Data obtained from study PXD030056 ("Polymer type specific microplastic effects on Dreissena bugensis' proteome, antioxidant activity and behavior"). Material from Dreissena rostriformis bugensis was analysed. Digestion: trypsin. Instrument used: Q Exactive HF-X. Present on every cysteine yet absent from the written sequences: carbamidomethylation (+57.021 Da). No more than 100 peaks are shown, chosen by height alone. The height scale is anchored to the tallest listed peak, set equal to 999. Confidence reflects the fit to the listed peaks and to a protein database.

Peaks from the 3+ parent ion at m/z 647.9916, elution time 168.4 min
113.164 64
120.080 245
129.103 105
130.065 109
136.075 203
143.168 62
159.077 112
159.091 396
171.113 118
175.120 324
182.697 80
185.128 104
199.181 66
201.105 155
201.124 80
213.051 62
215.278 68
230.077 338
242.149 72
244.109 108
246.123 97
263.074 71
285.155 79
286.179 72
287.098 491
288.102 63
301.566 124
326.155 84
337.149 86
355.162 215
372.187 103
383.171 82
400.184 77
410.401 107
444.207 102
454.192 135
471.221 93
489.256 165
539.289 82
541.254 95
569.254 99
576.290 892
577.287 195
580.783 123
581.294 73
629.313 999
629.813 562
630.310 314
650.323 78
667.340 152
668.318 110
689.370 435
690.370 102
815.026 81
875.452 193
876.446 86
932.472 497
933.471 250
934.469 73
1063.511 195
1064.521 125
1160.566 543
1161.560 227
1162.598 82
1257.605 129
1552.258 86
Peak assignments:
Imm-W 159.091
GL internal 171.113
y1 175.120
LA internal 185.128
LS internal 201.124
b2-17 213.051
b2 230.077
GLA internal 242.149
GW internal 244.109
NGL internal 285.155
b3 287.098
b3 13C 288.102
PPM internal 326.155
a4 372.187
b4 400.184
b5-17 454.192
b5 471.221
y3 489.256
PPMGW internal 569.254
y4 576.290
y4 13C 577.287
y9^2+ 580.783
y10^2+ 629.313
y10^2+ 13C 629.813
y10^2+ 13C2 630.310
b7-18 667.340
b7-17 668.318
y5 689.370
y5 13C 690.370
y6 875.452
y7 932.472
y7 13C 933.471
y7 13C2 934.469
y8 1063.511
y8 13C 1064.521
y9 1160.566
y9 13C 1161.560
y10 1257.605
Peptide matches:
1. DNGLALTPPMGWLSWQR (very high, 99%)
Formula: C88H132N24O24S | Theoretical neutral mass: 1940.9567 Da | Mass error: -1.9 ppm | Matched intensity: 76% | Backbone bonds with an ion: 13 of 16 | From protein: Alpha-galactosidase (DPMN_113170, A0A9D4KHH6) | Observed mass: 1940.953 Da | Residues whose order the peaks leave open: D1-N2, L6-T7, W15-Q16